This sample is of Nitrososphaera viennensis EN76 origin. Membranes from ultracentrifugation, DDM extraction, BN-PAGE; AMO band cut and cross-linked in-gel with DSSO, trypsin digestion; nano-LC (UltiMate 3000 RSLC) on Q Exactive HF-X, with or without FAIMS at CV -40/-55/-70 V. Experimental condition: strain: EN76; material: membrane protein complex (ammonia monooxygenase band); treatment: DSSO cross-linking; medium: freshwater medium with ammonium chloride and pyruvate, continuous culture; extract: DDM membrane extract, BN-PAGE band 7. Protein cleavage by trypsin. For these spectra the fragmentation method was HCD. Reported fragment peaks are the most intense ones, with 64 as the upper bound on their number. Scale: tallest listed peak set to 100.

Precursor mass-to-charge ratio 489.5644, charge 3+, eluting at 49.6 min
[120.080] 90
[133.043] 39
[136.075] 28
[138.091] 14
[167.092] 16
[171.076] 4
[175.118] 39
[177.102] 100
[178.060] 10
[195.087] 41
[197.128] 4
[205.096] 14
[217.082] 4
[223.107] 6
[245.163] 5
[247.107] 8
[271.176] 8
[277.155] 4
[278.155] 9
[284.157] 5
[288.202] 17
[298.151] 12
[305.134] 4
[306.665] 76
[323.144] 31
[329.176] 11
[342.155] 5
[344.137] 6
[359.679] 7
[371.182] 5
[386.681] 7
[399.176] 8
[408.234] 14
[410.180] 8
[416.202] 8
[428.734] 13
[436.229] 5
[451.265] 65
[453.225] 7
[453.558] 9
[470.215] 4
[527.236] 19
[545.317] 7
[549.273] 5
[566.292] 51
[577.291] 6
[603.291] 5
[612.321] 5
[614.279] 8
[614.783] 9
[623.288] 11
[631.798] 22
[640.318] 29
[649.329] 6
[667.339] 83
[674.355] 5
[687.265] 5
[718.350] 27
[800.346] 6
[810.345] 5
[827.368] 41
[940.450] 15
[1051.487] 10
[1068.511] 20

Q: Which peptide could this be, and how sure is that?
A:
1. GFGHQIC(+57.02)TDYLR - 99%

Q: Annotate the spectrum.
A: immonium F at 120.080; immonium C(cam) at 133.043; immonium Y at 136.075; int. GH-CO at 167.092; y(1) at 175.118; a(2) at 177.102; int. GH at 195.087; b(2) at 205.096; int. TD at 217.082; y(2)-NH3 at 271.176; int. YL at 277.155; y(2) at 288.202; int. GHQ at 323.144; int. FGH at 342.155; a(4) at 371.182; b(4) at 399.176; int. GHQI at 436.229; y(3) at 451.265; int. FGHQ at 470.215; b(5) at 527.236; y(4) at 566.292; y(9)^2 at 603.291; a(6) at 612.321; b(6)-NH3 at 623.288; y(10)^2 at 631.798; b(6) at 640.318; y(5)-H2O at 649.329; y(5) at 667.339; b(7) at 800.346; y(6)-NH3 at 810.345; y(6) at 827.368; y(7) at 940.450; y(8)-NH3 at 1051.487; y(8) at 1068.511

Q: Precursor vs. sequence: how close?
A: Since the calculated m/z is 489.5664, the error works out to -4.0 ppm.